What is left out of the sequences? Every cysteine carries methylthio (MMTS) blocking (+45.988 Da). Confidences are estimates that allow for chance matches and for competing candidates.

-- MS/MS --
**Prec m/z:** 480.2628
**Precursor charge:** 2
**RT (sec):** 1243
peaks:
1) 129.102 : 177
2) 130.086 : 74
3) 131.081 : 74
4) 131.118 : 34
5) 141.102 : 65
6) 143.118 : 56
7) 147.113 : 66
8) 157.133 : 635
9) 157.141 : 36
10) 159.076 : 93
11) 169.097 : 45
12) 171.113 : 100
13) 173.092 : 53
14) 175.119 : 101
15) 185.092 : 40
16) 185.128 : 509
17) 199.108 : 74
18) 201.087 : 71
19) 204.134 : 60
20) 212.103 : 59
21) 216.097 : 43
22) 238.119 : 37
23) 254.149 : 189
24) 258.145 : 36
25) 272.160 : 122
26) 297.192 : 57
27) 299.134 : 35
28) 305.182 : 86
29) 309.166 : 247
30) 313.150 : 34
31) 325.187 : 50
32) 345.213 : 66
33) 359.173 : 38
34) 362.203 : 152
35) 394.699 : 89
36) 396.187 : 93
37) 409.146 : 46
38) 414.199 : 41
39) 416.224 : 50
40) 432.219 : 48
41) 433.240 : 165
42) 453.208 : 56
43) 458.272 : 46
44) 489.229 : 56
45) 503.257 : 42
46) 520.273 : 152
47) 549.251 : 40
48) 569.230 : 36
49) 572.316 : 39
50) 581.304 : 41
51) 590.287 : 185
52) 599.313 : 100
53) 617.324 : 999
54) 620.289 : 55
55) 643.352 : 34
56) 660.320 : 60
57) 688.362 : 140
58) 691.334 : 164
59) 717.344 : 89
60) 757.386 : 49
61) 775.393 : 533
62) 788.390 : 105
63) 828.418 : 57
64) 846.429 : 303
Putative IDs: {"IASAPSAGTGK": "firm, 99%"}
Elemental formula: C40H70N12O15
Share of listed intensity explained: 70%
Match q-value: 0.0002
Source protein: fumarate hydratase (AXG93_1660s1030, A0A176VTA3)
Organism: Marchantia polymorpha
Annotation: 129.102: y1-H2O, 130.086: y1-NH3, 131.081: int AS-CO, 141.102: int AP-CO, 147.113: y1, 157.133: a2, 159.076: int AS, 169.097: int AP, 185.092: int PS, 185.128: b2, 204.134: y2, 216.097: int SAG, 254.149: b3-H2O, 272.160: b3, 305.182: y3, 309.166: y7++, 313.150: int PSAG, 325.187: b4-H2O, 362.203: y4, 414.199: int PSAGT, 433.240: y5, 520.273: y6, 599.313: y7-H2O, 617.324: y7, 688.362: y8, 757.386: y9-H2O, 775.393: y9, 828.418: y10-H2O, 846.429: y10

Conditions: Organism: Marchantia polymorpha. Cleavage enzyme: trypsin. Setup: Orbitrap Exploris 480, HCD.